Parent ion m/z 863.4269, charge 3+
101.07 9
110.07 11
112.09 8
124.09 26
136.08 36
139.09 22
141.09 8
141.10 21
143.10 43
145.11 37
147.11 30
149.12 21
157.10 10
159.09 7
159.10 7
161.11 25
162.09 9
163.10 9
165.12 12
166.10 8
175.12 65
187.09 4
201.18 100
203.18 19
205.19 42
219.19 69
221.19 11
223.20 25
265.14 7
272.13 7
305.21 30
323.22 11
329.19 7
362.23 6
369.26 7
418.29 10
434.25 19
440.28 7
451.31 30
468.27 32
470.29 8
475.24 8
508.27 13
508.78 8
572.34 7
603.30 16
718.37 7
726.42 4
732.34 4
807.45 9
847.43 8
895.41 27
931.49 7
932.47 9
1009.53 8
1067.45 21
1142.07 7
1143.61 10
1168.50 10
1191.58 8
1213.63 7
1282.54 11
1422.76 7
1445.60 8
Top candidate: (+304.21)-ELREPTIYNTGDYEQWNR, firm, 99%
Formula: C107[13C]7H170N31[15N]O37 | Theoretical neutral mass: 2587.2610 Da | Cleavages seen: 10 of 17 | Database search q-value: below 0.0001 | Protein: Reelin (A0A3Q1G868) | Protein positions: 1349-1366 | Protein's organism: Acanthochromis polyacanthus | Neutral mass: 2587.259 Da | Residues whose order the peaks leave open: L2-I7, G11-D12, W16-N17
Assignments: 175.12 is y1, 136.08 is Y immonium, 305.21 is tag ion, 895.41 is y6, 1067.45 is y8, 434.25 is b1, 603.30 is y4, 1282.54 is y10, 1168.50 is y9, 101.07 is Q immonium, 847.43 is b12++, 1445.60 is y11, 112.09 is R-NH3 immonium, 475.24 is y3, 572.34 is b7++, 159.09 is W immonium, 272.13 is y2-NH3, 732.34 is y5

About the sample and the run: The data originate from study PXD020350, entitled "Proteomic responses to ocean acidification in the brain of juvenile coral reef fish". Material from Acanthochromis polyacanthus was analysed. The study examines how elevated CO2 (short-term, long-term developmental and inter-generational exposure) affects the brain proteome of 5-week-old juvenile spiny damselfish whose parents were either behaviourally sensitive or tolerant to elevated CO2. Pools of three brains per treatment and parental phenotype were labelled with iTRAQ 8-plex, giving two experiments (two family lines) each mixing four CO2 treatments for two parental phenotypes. Experimental condition: material: whole brain; time: juvenile, 5 weeks old; extract: protein, tryptic peptides, SCX fractionated; mixed channels: control and elevated CO2 (short-term, long-term, inter-generational) for sensitive and tolerant parental phenotypes. The protein sample was treated with trypsin for digestion. Measurements were performed with Q Exactive HF as the instrument.